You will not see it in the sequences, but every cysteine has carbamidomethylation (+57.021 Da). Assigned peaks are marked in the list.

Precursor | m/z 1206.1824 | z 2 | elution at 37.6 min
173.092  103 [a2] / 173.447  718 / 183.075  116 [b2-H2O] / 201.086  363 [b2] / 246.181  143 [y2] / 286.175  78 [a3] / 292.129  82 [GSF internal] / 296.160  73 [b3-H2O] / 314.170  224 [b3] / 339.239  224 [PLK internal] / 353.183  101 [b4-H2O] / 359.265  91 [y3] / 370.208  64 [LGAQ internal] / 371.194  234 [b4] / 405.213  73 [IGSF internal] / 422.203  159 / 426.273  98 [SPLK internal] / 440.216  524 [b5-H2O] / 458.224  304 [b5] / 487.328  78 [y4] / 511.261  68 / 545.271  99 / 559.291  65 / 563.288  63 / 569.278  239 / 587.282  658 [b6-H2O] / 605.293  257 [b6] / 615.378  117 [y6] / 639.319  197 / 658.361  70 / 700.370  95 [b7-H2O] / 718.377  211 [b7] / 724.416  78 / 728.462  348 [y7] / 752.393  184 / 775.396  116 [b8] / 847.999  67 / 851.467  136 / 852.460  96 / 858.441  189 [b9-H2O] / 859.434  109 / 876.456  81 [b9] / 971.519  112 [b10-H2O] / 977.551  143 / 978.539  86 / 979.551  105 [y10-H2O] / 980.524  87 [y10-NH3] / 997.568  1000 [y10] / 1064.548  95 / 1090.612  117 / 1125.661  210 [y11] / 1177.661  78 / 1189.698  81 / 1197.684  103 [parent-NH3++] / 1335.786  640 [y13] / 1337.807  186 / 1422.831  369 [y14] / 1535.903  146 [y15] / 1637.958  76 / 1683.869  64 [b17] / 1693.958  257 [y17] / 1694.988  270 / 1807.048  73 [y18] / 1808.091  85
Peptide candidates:
1) (+42.01)-SAIGSFLGTLSPLKPGDLGAQIVK, probability 90%
Elemental formula: C110H183N27O33 | Precursor mass error: +1.3 ppm | Matched intensity: 70% | Bond coverage: 17 of 23 | Source protein: Acetyl-CoA C-acetyltransferase (atoB, D5RE94) | Residues whose order the peaks leave open: S1-A2, P12-L13, P15-D17, G19-A20, V23-K24

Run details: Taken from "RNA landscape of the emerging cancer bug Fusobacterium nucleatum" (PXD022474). The sample comes from Fusobacterium nucleatum subsp. nucleatum ATCC 23726. Experimental condition: strain: ATCC 23726. The digesting enzyme was trypsin. The instrument in this experiment was Orbitrap Fusion; ions were fragmented by HCD.